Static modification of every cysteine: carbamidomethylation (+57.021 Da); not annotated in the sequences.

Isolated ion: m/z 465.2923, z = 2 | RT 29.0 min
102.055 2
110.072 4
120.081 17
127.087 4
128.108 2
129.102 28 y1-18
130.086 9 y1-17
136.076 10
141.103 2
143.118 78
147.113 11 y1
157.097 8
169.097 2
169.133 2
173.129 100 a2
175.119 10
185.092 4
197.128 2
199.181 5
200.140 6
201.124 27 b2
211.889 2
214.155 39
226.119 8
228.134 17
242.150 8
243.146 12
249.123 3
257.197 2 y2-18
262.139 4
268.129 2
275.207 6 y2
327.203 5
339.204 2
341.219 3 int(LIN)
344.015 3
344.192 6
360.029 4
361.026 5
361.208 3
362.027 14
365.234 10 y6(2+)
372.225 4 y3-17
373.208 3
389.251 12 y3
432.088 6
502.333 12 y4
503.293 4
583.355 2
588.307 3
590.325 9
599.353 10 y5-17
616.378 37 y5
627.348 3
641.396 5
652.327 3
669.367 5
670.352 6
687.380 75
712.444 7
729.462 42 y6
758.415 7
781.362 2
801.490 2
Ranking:
- SLININKK	99%
PTMs: none | Chemical formula: C41H76N12O12 | Calculated mass: 928.5706 Da | Precursor error: -0.6 ppm | Intensity explained: 42% | Bonds covered: 6 of 7 | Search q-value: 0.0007 | Precursor neutral mass: 928.570 Da | Stretches of unproven order: S1-L2

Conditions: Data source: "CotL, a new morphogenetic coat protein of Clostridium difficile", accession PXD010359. Material from Clostridioides difficile 630 was analysed. Experimental condition: strain: 630; material: spores; extract: total spore proteins, urea 8 M. Digest: trypsin. The spectra come from Q Exactive HF, and fragmentation was by HCD.